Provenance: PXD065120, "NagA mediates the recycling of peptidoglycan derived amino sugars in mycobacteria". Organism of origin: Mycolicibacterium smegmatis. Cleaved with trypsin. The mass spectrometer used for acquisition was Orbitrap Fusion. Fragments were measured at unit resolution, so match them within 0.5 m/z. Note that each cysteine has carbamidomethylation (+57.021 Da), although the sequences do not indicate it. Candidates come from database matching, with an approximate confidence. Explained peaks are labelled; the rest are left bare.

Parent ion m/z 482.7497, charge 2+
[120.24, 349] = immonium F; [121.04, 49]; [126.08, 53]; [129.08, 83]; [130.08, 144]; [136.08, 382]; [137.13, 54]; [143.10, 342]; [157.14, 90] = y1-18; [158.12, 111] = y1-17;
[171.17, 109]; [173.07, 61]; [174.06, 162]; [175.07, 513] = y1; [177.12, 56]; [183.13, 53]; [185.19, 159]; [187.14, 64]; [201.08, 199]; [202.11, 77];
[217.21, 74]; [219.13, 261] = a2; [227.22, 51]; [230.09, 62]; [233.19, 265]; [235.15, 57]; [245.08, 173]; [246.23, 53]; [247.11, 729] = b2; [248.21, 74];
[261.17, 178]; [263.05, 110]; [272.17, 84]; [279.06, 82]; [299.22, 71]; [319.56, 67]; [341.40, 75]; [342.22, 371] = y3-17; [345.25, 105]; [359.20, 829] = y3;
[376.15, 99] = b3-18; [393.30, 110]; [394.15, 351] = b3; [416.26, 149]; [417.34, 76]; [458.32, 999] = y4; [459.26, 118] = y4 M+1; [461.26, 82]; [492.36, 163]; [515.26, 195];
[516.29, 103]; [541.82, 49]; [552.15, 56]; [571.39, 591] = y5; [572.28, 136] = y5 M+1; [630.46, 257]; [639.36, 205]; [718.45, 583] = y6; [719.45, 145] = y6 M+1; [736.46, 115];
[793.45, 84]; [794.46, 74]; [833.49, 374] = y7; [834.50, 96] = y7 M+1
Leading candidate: MDFIVPSR
Confidence in the match: 99%
Mods: none; Calculated mass: 963.4848 Da; Precursor error: +0.1 ppm; Bond coverage: 6 of 7; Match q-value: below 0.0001; Protein match: Large ribosomal subunit assembly factor BipA (typA, I7G6X1); Position in protein: 465-472; Species: Mycolicibacterium smegmatis; Order not shown by the fragments: P6-S7